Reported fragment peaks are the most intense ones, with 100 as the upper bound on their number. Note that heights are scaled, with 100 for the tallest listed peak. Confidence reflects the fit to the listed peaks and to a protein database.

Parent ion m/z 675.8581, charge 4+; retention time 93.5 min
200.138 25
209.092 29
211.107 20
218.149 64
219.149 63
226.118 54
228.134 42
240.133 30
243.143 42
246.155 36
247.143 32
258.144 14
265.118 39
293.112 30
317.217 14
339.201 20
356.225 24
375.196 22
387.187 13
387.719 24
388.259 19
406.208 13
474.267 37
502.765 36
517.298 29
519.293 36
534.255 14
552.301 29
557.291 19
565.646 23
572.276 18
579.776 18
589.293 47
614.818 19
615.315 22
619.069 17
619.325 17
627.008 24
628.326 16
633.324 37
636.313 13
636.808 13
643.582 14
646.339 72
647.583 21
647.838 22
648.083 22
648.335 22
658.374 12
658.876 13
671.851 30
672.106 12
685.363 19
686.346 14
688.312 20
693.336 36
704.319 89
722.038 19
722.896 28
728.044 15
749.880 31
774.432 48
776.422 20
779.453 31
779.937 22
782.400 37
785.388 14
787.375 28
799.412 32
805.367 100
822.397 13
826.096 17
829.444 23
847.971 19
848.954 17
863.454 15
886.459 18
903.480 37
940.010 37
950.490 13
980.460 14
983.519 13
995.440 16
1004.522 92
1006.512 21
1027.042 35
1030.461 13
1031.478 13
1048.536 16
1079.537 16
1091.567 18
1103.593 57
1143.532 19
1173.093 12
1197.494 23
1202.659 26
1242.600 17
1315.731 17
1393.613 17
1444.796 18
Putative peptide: INKYESSPSHIELVVTEKEEAVAK (confident)
Modified residues: none | Formula: C119H194N30O41 | Theoretical neutral mass: 2699.4018 Da | Intensity explained: 60% | Cleavages seen: 21 of 23 | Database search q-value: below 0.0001
Annotation:
ion	m/z
a2	200.14
b2-NH3	211.11
y2	218.15
b2	228.13
EK-H2O internal	240.13
NK internal	243.14
EK internal	258.14
YE-CO internal	265.12
YE internal	293.11
y3	317.22
b3-NH3	339.20
b3	356.23
EKE internal	387.19
y7^2+	387.72
y4	388.26
NKY internal	406.21
y9^2+	502.77
y5	517.30
b4	519.29
y10^2+	552.30
y15^3+	565.65
b10^2+	572.28
y17^3+	627.01
y6-H2O	628.33
y6	646.34
y23^4+	647.58
y23^4+ 13C	647.84
y23^4+ 13C2	648.08
b5	648.34
y12^2+	658.37
y12^2+ 13C	658.88
b12^2+	693.34
y13^2+	722.90
y20^3+	728.04
b13^2+	749.88
y7	774.43
y21^3+	782.40
b14^2+	799.41
b7-NH3	805.37
b7	822.40
y15^2+	847.97
b15^2+	848.95
y8-NH3	886.46
y8	903.48
y17^2+	940.01
y18^2+	983.52
y9	1004.52
y19^2+	1027.04
y20^2+	1091.57
y10	1103.59
b10	1143.53
y21^2+	1173.09
y11	1202.66
y12	1315.73
y13	1444.80

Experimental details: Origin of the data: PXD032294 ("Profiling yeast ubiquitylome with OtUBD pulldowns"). Organism of origin: Saccharomyces cerevisiae. Digestion enzyme: trypsin. Which instrument? Q Exactive.